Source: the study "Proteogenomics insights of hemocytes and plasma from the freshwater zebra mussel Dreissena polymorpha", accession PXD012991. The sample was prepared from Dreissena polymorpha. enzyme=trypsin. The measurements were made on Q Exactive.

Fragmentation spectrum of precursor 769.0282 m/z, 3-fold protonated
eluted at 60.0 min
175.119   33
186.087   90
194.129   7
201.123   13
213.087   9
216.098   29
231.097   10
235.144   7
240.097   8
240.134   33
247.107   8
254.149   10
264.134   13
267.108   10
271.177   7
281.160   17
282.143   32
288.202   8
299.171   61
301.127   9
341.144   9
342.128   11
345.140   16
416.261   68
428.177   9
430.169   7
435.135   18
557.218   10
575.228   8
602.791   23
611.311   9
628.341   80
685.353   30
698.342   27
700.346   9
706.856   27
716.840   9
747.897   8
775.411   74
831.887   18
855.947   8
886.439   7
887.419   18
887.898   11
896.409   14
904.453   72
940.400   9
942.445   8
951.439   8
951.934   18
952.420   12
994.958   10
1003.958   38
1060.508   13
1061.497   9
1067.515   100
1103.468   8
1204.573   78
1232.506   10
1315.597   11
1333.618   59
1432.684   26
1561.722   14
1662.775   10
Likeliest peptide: NALSQETEVEHYEFPDQIR, 99%
Formula: C100H149N27O36
Precursor error: -1.3 ppm
Cleavages seen: 16 of 18
Measured neutral mass: 2304.063 Da
Ions assigned:
ion	m/z
y1	175.12
y2	288.20
y3	416.26
y5	628.34
y6	775.41
y7	904.45
y8	1067.52
y9	1204.57
y9++	602.79
y10	1333.62
y11	1432.68
y11++	716.84
y12	1561.72
y13	1662.78
y13++	831.89
y14++	896.41
y16++	1003.96
y17++	1060.51
b2	186.09
b3	299.17
b15++	887.90
y5-NH3	611.31
y7-H2O	886.44
y7-NH3	887.42
y10-H2O	1315.60
y15-H2O++	951.44
y15-NH3++	951.93
y16-H2O++	994.96
b3-H2O	281.16
b3-NH3	282.14
a3	271.18
int LS	201.12
int PD	213.09
int SQ	216.10
int ET	231.10
int EH	267.11
int HY	301.13
int PDQ	341.14
int SQE	345.14
int EHY	430.17